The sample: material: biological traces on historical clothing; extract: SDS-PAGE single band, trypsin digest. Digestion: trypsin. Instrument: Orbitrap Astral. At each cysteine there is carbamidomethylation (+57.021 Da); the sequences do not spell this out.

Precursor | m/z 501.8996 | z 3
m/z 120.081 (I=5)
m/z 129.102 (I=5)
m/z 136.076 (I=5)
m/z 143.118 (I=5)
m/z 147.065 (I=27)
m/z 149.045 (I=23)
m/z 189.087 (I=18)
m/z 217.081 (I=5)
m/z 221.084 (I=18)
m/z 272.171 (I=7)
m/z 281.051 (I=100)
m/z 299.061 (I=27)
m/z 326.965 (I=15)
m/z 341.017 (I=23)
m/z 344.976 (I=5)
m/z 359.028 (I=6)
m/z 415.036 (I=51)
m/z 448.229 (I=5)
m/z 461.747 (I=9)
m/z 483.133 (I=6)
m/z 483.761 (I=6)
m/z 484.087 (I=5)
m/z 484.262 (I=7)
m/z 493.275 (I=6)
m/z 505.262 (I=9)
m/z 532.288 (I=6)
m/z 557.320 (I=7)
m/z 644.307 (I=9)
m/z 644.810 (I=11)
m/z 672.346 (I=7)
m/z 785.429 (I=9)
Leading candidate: SEDYSHLDWVPR (near certain, 99%)
Elemental formula: C67H94N18O22
Calculated monoisotopic mass: 1502.6790 Da
Explained intensity: 22%
Bond coverage: 7 of 11
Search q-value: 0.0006
Precursor neutral mass: 1502.677 Da
Order not shown by the fragments: S1-E2, D3-Y4, W9-V10, P11-R12
Annotation:
189.087 a2
644.810 y10++ iso1
785.429 y6
644.307 y10++
461.747 y7++
505.262 y8++
557.320 y4
672.346 y5
272.171 y2
217.081 b2
136.076 imm. Y